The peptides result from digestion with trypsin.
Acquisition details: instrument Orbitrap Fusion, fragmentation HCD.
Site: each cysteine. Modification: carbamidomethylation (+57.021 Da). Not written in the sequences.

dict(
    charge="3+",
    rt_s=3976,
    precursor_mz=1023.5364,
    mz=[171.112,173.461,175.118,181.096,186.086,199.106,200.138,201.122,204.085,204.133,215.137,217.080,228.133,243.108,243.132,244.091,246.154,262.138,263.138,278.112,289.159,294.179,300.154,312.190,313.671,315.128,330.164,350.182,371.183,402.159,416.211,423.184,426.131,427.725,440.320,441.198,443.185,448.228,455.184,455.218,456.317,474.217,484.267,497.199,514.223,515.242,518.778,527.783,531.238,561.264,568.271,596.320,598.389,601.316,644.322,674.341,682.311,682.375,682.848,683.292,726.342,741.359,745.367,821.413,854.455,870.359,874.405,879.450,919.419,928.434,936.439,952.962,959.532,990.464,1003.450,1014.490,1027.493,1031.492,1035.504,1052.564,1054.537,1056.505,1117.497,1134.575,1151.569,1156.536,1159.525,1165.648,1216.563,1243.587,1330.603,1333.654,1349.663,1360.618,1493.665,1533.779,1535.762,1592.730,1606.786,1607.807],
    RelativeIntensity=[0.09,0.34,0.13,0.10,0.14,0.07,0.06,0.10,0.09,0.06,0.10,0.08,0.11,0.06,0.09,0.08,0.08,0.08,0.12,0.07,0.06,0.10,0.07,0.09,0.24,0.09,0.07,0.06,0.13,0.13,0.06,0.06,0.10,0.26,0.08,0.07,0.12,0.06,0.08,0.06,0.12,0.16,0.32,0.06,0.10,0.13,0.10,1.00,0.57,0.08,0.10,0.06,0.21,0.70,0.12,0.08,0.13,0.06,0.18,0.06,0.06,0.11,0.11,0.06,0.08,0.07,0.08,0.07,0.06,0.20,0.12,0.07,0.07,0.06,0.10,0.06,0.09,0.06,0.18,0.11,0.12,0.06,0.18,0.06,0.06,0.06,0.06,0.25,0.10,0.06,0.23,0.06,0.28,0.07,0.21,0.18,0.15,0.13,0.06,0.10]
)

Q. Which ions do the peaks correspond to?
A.
243.108  int AGN
262.138  y2
294.179  int LPT-H2O
312.190  int LPT
440.320  b4
455.184  int PAGND
474.217  y4
531.238  y5
568.271  int PAGNDL
598.389  b6
644.322  y6
682.375  b14(2+)
745.367  y7
874.405  y8
1003.450  y9
1052.564  b11
1117.497  y10
1165.648  b12
1216.563  y11
1330.603  y12
1493.665  y13
1592.730  y14

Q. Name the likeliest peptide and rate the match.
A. KVVISAPAGNDLPTIVYNVNEETIGPDDK
Confidence: 99%

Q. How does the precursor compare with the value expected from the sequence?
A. Theoretical m/z 1023.5311; mass error +5.2 ppm.